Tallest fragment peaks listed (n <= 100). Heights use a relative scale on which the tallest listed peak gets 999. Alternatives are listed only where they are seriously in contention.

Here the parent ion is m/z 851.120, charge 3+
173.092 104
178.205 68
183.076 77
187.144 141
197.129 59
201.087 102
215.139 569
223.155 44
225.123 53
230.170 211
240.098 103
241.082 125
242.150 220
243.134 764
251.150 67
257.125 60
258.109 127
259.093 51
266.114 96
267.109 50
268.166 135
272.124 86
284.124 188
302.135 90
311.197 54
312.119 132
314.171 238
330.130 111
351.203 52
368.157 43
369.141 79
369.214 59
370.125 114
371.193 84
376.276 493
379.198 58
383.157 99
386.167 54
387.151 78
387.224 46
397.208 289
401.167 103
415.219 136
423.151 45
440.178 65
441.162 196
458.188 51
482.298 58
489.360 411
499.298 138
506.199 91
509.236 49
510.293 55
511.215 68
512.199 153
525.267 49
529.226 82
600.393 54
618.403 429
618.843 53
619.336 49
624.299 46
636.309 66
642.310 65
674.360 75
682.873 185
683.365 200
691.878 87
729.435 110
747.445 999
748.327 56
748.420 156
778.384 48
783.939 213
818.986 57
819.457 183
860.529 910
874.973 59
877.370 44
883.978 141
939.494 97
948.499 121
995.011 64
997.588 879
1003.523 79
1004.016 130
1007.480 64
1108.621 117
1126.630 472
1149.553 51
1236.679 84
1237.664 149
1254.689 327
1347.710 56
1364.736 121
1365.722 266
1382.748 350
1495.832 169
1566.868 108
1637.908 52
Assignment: LEATLQEEAAIQQEHLEELK[TMT6plex]
ID confidence: 0.99
Modified residues: a TMT 6/10/11-plex tag on K20
Chemical formula: C108[13C]4H184N27[15N]O39
Theoretical neutral mass: 2550.3380 Da
Matched intensity: 84%
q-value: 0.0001
Assigned peaks: int(AT) = 173.09, int(EA-H2O) = 183.08, int(EA) = 201.09, a2 = 215.14, int(HL-CO) = 223.16, b2-H2O = 225.12, cleaved tag = 230.17, int(QE-H2O) = 240.10, int(EE-H2O) = 241.08, int(LQ) = 242.15, b2 = 243.13, int(HL) = 251.15, int(QQ) = 257.13, int(QE) = 258.11, int(EE) = 259.09, int(EH) = 267.11, int(EAA) = 272.12, int(EAT-H2O) = 284.12, int(EAT) = 302.14, int(EEA-H2O) = 312.12, b3 = 314.17, int(EEA) = 330.13, int(QQE-H2O) = 368.16, int(QEE-H2O) = 369.14, int(LQE) = 371.19, y1 = 376.28, int(QQE) = 386.17, int(QEE) = 387.15, a4 = 387.22, b4-H2O = 397.21, int(EEAA) = 401.17, b4 = 415.22, int(QEEA) = 458.19, y2 = 489.36, y6(2+) = 499.30, int(EHLE) = 509.24, b5-H2O = 510.29, y3-H2O = 600.39, y3 = 618.40, y8-H2O(2+) = 618.84, y8-NH3(2+) = 619.34, y9-H2O(2+) = 682.87, y9-NH3(2+) = 683.37, y9(2+) = 691.88, y4-H2O = 729.44, y4 = 747.45, y10(2+) = 748.42, y11(2+) = 783.94, y12(2+) = 819.46, y5 = 860.53, y13-H2O(2+) = 874.97, y13(2+) = 883.98, y14-H2O(2+) = 939.49, y14(2+) = 948.50, y6 = 997.59, y15-H2O(2+) = 1003.52, y15-NH3(2+) = 1004.02, y7-H2O = 1108.62, y7 = 1126.63, y8-H2O = 1236.68, y8-NH3 = 1237.66, y8 = 1254.69, y9-H2O = 1364.74, y9-NH3 = 1365.72, y9 = 1382.75, y10 = 1495.83, y11 = 1566.87, y12 = 1637.91

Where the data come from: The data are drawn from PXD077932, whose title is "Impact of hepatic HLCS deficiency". The sample material stems from Mus musculus. Sample conditions: run type: fraction series; material: liver; genotype: Hlcs floxed; time: 24 h fasted; tmt mix: eGFP-injected control and iCre-injected Hlcs liver knockout; fraction: 6. Proteolysis was carried out with trypsin. Instrument and fragmentation method: Orbitrap Fusion Lumos, HCD.